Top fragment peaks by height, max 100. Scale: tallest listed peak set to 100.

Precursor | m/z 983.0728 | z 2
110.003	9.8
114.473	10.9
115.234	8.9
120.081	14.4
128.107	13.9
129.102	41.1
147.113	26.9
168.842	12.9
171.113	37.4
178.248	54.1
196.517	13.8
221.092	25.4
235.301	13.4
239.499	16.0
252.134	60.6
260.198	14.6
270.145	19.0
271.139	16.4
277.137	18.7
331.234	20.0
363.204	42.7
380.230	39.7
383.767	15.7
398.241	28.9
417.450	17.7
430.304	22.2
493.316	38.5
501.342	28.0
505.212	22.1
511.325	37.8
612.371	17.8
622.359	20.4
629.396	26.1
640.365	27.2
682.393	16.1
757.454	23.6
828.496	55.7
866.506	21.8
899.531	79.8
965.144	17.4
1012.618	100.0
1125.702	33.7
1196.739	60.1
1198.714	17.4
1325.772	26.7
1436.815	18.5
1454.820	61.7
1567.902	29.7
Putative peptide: [Acetyl]-LNKLEEAILAAQQAVALK (highly likely)
Modified residues: acetylation on the N-terminus | Precursor error: +0.2 ppm | Observed mass: 1964.131 Da | Order not shown by the fragments: L1-N2
Fragment annotation:
1012.618,y10
899.531,y9
1454.820,y14
252.134,b2-H2O
1196.739,y12
828.496,y8
129.102,y1-H2O
380.230,b3-H2O
493.316,b4-H2O
511.325,b4
171.113,AV internal
1125.702,y11
1567.902,y15
398.241,b3
501.342,y5
640.365,b5
147.113,y1
1325.772,y13
629.396,y6
757.454,y7
430.304,y4
622.359,b5-H2O
331.234,y3
270.145,b2
1436.815,y14-H2O
612.371,y6-NH3
271.139,AAQ internal
260.198,y2
128.107,a1

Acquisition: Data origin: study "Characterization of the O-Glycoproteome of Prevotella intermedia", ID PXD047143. The sample material stems from Prevotella intermedia ATCC 25611 = DSM 20706. The sample was digested using trypsin. Spectra from Orbitrap Fusion Lumos.